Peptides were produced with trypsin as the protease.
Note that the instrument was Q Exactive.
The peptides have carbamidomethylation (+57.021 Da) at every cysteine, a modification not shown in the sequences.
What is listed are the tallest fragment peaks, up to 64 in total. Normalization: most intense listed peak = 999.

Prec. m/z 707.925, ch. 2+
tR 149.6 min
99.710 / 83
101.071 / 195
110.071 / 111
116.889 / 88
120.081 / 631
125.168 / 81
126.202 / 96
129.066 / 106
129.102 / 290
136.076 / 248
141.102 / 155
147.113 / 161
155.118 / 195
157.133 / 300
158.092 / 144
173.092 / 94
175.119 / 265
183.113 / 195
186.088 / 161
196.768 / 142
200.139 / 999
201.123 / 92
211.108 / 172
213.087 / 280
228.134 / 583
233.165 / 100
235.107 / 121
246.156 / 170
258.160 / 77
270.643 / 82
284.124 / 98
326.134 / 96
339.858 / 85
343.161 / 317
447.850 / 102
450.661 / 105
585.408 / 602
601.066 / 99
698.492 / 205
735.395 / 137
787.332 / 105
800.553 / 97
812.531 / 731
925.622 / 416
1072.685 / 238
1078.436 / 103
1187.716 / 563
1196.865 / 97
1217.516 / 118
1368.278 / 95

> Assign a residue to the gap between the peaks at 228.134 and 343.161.
gap=115.027; residue=aspartate (D); residue mass=115.027

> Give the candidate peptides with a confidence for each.
NLDFLNILLLAR
Chance of being right: 99%

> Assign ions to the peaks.
F immonium at 120.081 | y1-NH3 at 158.092 | y1 at 175.119 | a2 at 200.139 | b2-NH3 at 211.108 | b2 at 228.134 | y2 at 246.156 | b3-NH3 at 326.134 | b3 at 343.161 | y5 at 585.408 | y6 at 698.492 | y7 at 812.531 | y8 at 925.622 | y9 at 1072.685 | y10 at 1187.716

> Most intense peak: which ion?
m/z 200.139 is due to a2, that is, the first 2 residues (NL), charge 1+, minus CO.

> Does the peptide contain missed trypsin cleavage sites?
No.